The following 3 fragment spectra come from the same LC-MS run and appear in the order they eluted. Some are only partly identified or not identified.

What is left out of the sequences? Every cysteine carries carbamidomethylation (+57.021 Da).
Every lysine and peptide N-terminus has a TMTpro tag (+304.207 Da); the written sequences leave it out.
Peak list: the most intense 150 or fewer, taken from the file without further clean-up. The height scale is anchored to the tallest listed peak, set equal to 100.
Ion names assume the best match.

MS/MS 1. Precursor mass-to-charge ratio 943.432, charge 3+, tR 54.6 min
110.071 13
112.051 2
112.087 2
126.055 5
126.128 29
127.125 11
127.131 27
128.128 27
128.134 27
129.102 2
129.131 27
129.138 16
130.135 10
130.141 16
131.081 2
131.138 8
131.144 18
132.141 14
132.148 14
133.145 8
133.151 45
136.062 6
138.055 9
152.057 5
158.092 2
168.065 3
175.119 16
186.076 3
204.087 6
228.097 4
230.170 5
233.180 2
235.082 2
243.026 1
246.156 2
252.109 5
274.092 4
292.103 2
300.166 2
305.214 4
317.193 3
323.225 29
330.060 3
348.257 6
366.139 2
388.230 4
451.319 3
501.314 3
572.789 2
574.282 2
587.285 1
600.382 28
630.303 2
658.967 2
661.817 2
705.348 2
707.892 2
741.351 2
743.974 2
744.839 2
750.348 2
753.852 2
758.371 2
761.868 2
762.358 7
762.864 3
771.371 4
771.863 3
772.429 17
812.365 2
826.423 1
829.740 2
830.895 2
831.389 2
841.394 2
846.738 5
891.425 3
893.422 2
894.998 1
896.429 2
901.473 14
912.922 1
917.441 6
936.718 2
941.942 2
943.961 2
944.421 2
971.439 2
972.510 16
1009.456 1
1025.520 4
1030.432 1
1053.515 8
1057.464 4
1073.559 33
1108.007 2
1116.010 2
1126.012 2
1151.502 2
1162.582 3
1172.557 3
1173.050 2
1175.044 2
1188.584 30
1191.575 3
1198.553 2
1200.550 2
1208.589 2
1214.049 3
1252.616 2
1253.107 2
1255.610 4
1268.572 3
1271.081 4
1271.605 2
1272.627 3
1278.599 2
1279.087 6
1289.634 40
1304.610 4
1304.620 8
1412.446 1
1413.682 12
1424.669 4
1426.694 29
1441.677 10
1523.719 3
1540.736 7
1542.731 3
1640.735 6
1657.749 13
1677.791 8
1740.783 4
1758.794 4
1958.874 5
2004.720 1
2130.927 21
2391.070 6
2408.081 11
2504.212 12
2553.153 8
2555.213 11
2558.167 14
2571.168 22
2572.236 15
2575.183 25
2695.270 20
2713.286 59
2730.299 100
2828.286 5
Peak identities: 175.12 (y1 +R), 246.16 (y2 +A), 317.19 (y3 +A), 388.23 (y4 +A), 501.31 (y5 +L), 600.38 (y6 +V), 772.43 (y8 +GD), 901.47 (y9 +E), 972.51 (y10 +A), 1073.56 (y11 +T), 1188.58 (y12 +D), 1289.63 (y13 +T), 1426.69 (y14 +H), 1540.74 (y15 +N), 1677.79 (y16 +H), 1151.50 (b8), 158.09 (y1-NH3), 300.17 (y3-NH3), 1523.72 (y15-NH3), 761.87 (y15-H2O(2+)), 762.36 (y15-NH3(2+)), 1053.52 (b8-H3PO4), 1304.62 (b10-H3PO4), 1441.68 (b11-H3PO4), 1542.73 (b12-H3PO4), 1657.75 (b13-H3PO4), 1758.79 (b14-H3PO4), 1958.87 (b16-H3PO4), 2130.93 (b18-H3PO4), 1278.60 (b23-H3PO4(2+)), 2828.29 (p), 252.11 (int(HN)), 110.07 (Imm-H), 112.09 (Imm-R-NH3), 305.21 (tag ion), 126.13 (tag reporter), 127.13 (tag reporter), 127.13 (tag reporter), 128.13 (tag reporter), 128.13 (tag reporter), 129.13 (tag reporter), 129.14 (tag reporter), 130.14 (tag reporter), 130.14 (tag reporter), 131.14 (tag reporter), 131.14 (tag reporter), 132.14 (tag reporter), 132.15 (tag reporter), 133.15 (tag reporter), 133.15 (tag reporter), 762.86 (y15-NH3(2+)+i)
ID: S(+79.97)ASTESGFHNHTDTAEGDVLAAAR
ID confidence: about even
Next best: SASTES(+79.97)GFHNHTDTAEGDVLAAAR - less likely; SAS(+79.97)TESGFHNHTDTAEGDVLAAAR - less likely; SAST(+79.97)ESGFHNHTDTAEGDVLAAAR - less likely
Positional isomers that this scan does not fully resolve.
Neutral mass: 2827.274 Da

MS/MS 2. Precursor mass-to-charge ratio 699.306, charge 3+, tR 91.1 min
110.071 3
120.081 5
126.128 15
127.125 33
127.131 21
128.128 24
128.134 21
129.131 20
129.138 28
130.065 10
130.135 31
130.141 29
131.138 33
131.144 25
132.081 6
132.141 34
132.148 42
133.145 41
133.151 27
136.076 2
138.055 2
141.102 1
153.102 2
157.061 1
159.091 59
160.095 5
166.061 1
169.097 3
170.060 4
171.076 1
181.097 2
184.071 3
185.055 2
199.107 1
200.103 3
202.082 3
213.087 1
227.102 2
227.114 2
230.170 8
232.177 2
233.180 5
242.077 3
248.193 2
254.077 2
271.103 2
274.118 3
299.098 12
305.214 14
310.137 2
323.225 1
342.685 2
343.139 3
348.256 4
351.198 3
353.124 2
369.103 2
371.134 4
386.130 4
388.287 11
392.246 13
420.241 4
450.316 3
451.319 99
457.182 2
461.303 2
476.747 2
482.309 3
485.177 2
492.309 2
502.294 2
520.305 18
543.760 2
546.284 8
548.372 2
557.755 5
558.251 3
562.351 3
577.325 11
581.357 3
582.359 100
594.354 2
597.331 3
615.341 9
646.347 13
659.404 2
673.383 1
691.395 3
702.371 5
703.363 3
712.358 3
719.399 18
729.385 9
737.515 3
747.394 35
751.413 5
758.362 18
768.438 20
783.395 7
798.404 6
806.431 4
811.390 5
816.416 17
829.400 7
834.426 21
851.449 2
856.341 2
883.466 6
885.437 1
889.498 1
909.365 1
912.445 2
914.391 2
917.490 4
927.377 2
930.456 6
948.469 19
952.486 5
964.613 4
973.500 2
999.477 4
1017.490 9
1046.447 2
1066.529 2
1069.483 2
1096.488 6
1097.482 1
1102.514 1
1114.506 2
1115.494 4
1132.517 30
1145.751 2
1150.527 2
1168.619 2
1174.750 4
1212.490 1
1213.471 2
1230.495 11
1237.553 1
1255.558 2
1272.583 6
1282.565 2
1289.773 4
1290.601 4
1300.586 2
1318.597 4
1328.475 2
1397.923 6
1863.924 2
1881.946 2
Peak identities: 451.32 (y1 +K), 582.36 (y2 +M), 768.44 (y3 +W), 883.47 (y4 +D), 392.25 (b1 +S), 520.31 (b2 +Q), 577.33 (b3 +G), 1046.45 (b7), 1328.48 (b9 +S(+79.97)D), 751.41 (y3-NH3), 952.49 (y5-H3PO4), 476.75 (y5-H3PO4(2+)), 1066.53 (y6-H3PO4), 502.29 (b2-H2O), 646.35 (b4-H3PO4), 747.39 (b5-H3PO4), 834.43 (b6-H3PO4), 914.39 (b6-H2O), 948.47 (b7-H3PO4), 1230.50 (b9-H3PO4), 492.31 (a2), 184.07 (int(SN-H2O)), 202.08 (int(SN)), 159.09 (Imm-W), 305.21 (tag ion), 126.13 (tag reporter), 127.13 (tag reporter), 127.13 (tag reporter), 128.13 (tag reporter), 128.13 (tag reporter), 129.13 (tag reporter), 129.14 (tag reporter), 130.14 (tag reporter), 130.14 (tag reporter), 131.14 (tag reporter), 131.14 (tag reporter), 132.14 (tag reporter), 132.15 (tag reporter), 133.15 (tag reporter), 133.15 (tag reporter), 160.10 (Imm-W+i)
ID: SQGS(+79.97)TSNS(+79.97)DWMK
ID confidence: highly likely
Next best: SQGST(+79.97)SNS(+79.97)DWMK - less likely; SQGSTS(+79.97)NS(+79.97)DWMK - less likely
Positional isomers that this scan does not fully resolve.
Modified residues: phosphorylation on S4 and phosphorylation on S8
Molecular formula: C69[13C]14H134N18[15N]4O34P2S
Cleavages seen: 8 of 11
Neutral mass: 2094.896 Da

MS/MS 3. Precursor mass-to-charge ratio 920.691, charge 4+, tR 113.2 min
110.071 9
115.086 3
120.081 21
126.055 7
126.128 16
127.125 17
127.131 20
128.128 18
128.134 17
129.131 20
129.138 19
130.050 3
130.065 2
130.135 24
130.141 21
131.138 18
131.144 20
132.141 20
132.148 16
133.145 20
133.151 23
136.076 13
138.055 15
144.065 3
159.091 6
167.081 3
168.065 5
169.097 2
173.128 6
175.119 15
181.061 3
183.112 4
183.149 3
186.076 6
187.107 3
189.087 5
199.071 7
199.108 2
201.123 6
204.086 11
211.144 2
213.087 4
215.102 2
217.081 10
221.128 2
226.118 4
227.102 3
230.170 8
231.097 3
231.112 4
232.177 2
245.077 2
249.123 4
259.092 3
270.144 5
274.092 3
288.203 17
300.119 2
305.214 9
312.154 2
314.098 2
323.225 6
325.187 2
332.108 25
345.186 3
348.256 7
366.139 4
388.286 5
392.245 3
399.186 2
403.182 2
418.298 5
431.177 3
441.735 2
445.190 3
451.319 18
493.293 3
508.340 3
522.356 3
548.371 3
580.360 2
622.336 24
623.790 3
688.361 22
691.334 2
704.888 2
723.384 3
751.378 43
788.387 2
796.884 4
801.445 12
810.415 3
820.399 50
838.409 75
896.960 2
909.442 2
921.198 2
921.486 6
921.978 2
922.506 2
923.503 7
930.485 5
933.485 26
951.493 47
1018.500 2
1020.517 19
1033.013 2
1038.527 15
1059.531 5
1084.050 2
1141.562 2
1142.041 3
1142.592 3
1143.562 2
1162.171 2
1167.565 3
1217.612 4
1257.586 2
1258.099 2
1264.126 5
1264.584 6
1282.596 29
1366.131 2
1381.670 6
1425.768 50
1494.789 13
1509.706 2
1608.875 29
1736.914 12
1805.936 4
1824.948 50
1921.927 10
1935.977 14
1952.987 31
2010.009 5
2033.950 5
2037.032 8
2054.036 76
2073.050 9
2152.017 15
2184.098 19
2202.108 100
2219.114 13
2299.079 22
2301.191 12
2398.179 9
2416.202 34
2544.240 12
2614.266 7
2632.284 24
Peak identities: 175.12 (y1 +R), 288.20 (y2 +L), 688.36 (y6), 801.45 (y7 +L), 930.49 (y8 +E), 1059.53 (y9 +E), 1425.77 (y12 +PIR), 796.88 (y13(2+) +S(+79.97)), 1921.93 (y16 +SEL), 2152.02 (y18 +TE), 2299.08 (y19 +F), 392.25 (b1 +S), 493.29 (b2 +T), 622.34 (b3 +E), 751.38 (b4 +E), 838.41 (b5 +S), 951.49 (b6 +L), 1038.53 (b7 +S), 1167.57 (b8 +E), 1282.60 (b9 +D), 1381.67 (b10 +V), 1494.79 (y13-H3PO4), 1736.91 (y15-H3PO4), 909.44 (y15-NH3(2+)), 1952.99 (y17-H3PO4), 2033.95 (y17-NH3), 2054.04 (y18-H3PO4), 2544.24 (y22-H3PO4), 820.40 (b5-H2O), 933.49 (b6-H2O), 1020.52 (b7-H2O), 1264.58 (b9-H2O), 723.38 (a4), 810.42 (a5), 923.50 (a6), 173.13 (int(SL-CO)), 183.11 (int(SL-H2O)), 183.15 (int(PI-CO)), 187.11 (int(DV-CO)), 189.09 (int(ES-CO)), 199.07 (int(ES-H2O)), 201.12 (int(SL)), 211.14 (int(PI)), 213.09 (int(TE-H2O)), 215.10 (int(DV)), 217.08 (int(ES)), 221.13 (int(FT-CO)), 231.10 (int(TE)), 231.11 (int(FT-H2O)), 245.08 (int(ED)), 249.12 (int(FT)), 259.09 (int(EE)), 314.10 (int(SED-H2O)), 332.11 (int(SED)), 431.18 (int(SEDV)), 445.19 (int(LSED)), 120.08 (Imm-F), 305.21 (tag ion), 126.13 (tag reporter), 127.13 (tag reporter), 127.13 (tag reporter), 128.13 (tag reporter), 128.13 (tag reporter), 129.13 (tag reporter), 129.14 (tag reporter), 130.14 (tag reporter), 130.14 (tag reporter), 131.14 (tag reporter), 131.14 (tag reporter), 132.14 (tag reporter), 132.15 (tag reporter), 133.15 (tag reporter), 133.15 (tag reporter)
ID: STEESLSEDVFTESELS(+79.97)PIREELPSSELR
ID confidence: almost certain
Modified residues: phosphorylation on S17
Molecular formula: C147[13C]7H249N36[15N]2O63P
Cleavages seen: 20 of 28
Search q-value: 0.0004
Neutral mass: 3678.735 Da

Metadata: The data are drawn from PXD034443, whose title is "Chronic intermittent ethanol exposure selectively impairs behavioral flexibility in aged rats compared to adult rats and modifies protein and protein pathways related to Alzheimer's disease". The sample was prepared from Rattus norvegicus. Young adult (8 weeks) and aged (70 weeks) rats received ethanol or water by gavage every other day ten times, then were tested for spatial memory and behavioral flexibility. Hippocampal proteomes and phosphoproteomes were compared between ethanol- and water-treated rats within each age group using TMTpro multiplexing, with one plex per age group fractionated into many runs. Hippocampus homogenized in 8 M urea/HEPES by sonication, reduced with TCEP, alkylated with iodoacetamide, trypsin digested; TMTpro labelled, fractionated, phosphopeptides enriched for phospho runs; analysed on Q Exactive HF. Proteins were subjected to digestion with trypsin. Recorded on Q Exactive HF.